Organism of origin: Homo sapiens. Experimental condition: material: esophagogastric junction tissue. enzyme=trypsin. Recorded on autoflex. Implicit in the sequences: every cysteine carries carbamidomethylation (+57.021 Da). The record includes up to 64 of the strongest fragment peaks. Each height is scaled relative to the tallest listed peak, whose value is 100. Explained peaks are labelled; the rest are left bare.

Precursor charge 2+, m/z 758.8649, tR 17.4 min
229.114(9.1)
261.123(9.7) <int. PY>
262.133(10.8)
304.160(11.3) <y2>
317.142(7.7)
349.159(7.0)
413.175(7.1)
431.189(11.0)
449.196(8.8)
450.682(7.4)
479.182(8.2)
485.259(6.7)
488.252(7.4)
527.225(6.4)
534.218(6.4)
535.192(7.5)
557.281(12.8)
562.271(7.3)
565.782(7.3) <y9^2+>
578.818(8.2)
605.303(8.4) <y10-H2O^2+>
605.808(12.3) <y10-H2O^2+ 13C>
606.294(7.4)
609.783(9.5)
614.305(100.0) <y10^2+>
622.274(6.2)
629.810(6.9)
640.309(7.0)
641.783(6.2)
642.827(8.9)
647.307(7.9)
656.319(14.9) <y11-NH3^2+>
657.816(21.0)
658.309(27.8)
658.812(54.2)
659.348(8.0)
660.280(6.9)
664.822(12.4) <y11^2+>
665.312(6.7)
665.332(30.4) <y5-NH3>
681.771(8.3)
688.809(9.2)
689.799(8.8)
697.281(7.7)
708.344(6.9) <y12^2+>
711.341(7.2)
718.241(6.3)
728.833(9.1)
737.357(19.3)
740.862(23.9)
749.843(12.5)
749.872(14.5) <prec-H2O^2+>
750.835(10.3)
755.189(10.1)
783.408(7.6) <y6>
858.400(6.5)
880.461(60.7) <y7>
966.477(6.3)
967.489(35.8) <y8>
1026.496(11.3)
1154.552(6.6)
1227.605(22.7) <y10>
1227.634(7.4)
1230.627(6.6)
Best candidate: TSTPYSPTQHLER
Reliability: 99%
Modifications: none; Molecular formula: C65H101N19O23; Calculated monoisotopic mass: 1515.7318 Da; Error: -10.9 ppm; Bond coverage: 8 of 12; Species: Homo sapiens; Residues whose order the peaks leave open: T8-L11, E12-R13